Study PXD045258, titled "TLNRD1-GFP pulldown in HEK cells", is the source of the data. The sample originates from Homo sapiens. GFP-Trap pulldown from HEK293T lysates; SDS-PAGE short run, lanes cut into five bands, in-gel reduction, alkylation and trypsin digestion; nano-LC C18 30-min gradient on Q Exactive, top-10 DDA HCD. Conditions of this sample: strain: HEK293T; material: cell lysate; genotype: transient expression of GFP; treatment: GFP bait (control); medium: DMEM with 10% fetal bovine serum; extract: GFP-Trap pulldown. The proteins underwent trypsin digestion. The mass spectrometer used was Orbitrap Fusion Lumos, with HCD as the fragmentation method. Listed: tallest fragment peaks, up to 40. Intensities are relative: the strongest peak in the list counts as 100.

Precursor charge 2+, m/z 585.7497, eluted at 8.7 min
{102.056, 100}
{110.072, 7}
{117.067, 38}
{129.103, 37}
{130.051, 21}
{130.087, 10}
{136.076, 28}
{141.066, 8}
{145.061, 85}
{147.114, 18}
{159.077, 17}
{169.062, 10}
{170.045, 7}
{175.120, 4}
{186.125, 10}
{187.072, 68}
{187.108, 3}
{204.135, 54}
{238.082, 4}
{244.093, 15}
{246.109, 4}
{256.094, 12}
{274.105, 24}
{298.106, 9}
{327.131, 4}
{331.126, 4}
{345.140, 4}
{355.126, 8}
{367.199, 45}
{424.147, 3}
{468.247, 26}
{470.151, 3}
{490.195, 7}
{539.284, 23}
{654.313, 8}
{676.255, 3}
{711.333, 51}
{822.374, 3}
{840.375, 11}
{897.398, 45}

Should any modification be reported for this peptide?
No, there is none to report.

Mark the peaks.
147.114  y1 +K
204.135  y2 +G
367.199  y3 +Y
468.247  y4 +T
539.284  y5 +A
654.313  y6 +D
711.333  y7 +G
840.375  y8 +E
897.398  y9 +G
145.061  b2 +SG
274.105  b3 +E
331.126  b4 +G
129.103  y1-H2O
130.087  y1-NH3
186.125  y2-H2O
187.108  y2-NH3
822.374  y8-H2O
256.094  b3-H2O
117.067  a2
246.109  a3
159.077  int GE-CO
169.062  int GE-H2O
187.072  int GE
244.093  int GEG
345.140  int GDAT
102.056  imm. E
136.076  imm. Y

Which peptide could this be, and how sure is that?
SGEGEGDATYGK
Confidence: 0.99

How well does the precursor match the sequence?
We calculate m/z 585.7491, so the error is +1.0 ppm.

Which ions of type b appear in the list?
b2, b3 and b4.